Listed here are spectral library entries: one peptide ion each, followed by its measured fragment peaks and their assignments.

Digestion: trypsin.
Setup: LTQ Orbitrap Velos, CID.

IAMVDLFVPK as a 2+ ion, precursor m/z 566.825
157.134 0.04 [a2+]
185.128 0.12 [b2+]
226.154 0.08 [y2-H2O+]
232.140 0.07
244.165 0.57 [y2+]
271.147 0.20
272.172 0.05
300.173 0.03
316.169 0.17 [b3+]
322.249 0.04
343.233 0.37 [y3+]
379.208 0.28
387.241 0.16 [a4+]
415.237 0.25 [b4+]
435.333 0.06
455.255 0.07
458.234 0.06
474.764 0.74 [y8++]
490.303 0.15 [y4+]
492.292 0.22
498.315 0.06
510.289 0.03
512.767 0.05
523.300 0.18
529.612 0.03
530.264 0.11 [b5+]
548.417 0.24
555.299 0.04
597.842 0.03
603.384 0.12 [y5+]
604.829 0.34
622.357 0.06
643.347 0.11 [b6+]
661.372 0.32
683.692 0.05
684.022 0.04
686.350 0.06
689.699 0.06
690.029 0.05
703.884 0.18
705.380 0.03
718.413 0.59 [y6+]
726.393 0.04
734.905 0.12
736.873 0.05
737.385 0.07
737.897 0.03
742.949 0.05
743.460 0.04
745.368 0.12
747.392 0.03
747.907 0.03
763.416 0.03
776.387 0.03
783.907 0.05
790.415 0.32 [b7+]
792.417 0.06
817.480 0.56 [y7+]
833.412 0.10
889.484 0.72 [b8+]
919.527 0.03
930.465 0.04
948.521 1.00 [y8+]
1019.555 0.10 [y9+]
Estimated confidence: 0.99

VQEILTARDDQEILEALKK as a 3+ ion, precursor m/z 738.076
228.134 0.04 [b2+]
303.214 0.15
357.176 0.11 [b3+]
403.230 0.07
459.329 0.04 [y4+]
466.302 0.04
470.260 0.07 [b4+]
484.313 0.04
516.314 0.03
527.816 0.03 [y9-NH3++]
536.327 0.04 [y9++]
543.374 0.03
560.786 0.04
573.798 0.07
588.370 0.04 [y5+]
593.838 0.05 [y10++]
610.801 0.03
623.279 0.04
630.341 0.25
632.376 0.08
648.016 0.30
648.350 0.48
663.380 0.05
699.055 0.05
699.383 0.09
699.849 0.09 [b12++]
700.342 0.05
701.457 0.11 [y6+]
705.054 0.13 [y18+++]
710.835 0.05
715.396 0.04
720.586 0.03
720.811 0.03
722.355 0.05
726.401 0.15
764.915 0.08 [y13++]
791.439 0.04
804.419 0.12 [b14-NH3++]
814.545 0.06 [y7+]
815.443 0.26 [y14++]
835.399 0.03
842.447 0.04
863.406 0.04
863.661 0.05
871.985 0.38 [y15++]
895.405 0.03
896.436 0.04
904.945 0.06
905.446 0.08
912.970 0.04 [b16++]
928.528 0.30 [y16++]
961.965 0.03
984.047 0.09 [y17-H2O++]
990.500 0.22
993.049 1.00 [y17++]
1032.996 0.06
1049.580 0.03
1057.087 0.03 [y18++]
1057.581 0.06 [y18++ iso1]
1071.639 0.03 [y9+]
1091.535 0.03
1141.582 0.03 [b10+]
1146.599 0.05
1171.598 0.12
Estimated confidence: 0.99